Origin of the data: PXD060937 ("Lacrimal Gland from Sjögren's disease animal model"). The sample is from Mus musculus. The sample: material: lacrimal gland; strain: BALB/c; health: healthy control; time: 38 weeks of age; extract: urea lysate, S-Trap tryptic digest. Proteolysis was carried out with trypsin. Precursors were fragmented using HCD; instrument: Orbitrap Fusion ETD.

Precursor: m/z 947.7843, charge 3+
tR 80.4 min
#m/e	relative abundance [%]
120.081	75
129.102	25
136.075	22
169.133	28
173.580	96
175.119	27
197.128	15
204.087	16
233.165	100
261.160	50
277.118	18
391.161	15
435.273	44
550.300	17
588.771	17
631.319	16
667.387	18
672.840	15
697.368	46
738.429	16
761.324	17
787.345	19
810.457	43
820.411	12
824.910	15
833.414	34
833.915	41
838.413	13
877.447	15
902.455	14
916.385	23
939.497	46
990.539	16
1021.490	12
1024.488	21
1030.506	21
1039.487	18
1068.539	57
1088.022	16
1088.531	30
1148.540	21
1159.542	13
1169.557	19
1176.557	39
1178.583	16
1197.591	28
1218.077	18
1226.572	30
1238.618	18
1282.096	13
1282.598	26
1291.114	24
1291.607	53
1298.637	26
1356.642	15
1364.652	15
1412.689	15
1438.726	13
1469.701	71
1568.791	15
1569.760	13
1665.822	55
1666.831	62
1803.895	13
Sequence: IFENYDKEHPVGNTEEEIFDIFR
Confidence in the match: 99%
Monoisotopic mass: 2840.3293 Da | Error: +0.6 ppm | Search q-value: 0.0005 | Protein: Cystatin ap5 (Gm1330, Q6IE35) | Organism: Mus musculus | Observed mass: 2840.331 Da
Peak assignments:
mz,ion
233.165,a2
120.081,imm(F)
1469.701,y12
1666.831,y14 13C
1068.539,y8
1665.822,y14
1291.607,y21^2 13C
261.160,b2
939.497,y7
697.368,y5
435.273,y3
810.457,y6
833.915,y14^2 13C
833.414,y14^2
1226.572,y20^2
1088.531,y18^2 13C
169.133,internal-PV-28
1197.591,y9
175.119,y1
1282.598,y21-17^2
1298.637,y10
1291.114,y21^2
136.075,imm(Y)
1030.506,y17^2
1169.557,y19^2
277.118,internal-FE
1218.077,y20-17^2
1039.487,b8
588.771,b9^2
550.300,y4
1088.022,y18^2
1364.652,y22^2
1412.689,y11
391.161,internal-FEN
824.910,y14-17^2
197.128,internal-PV
1282.096,y21-18^2
1021.490,y17-18^2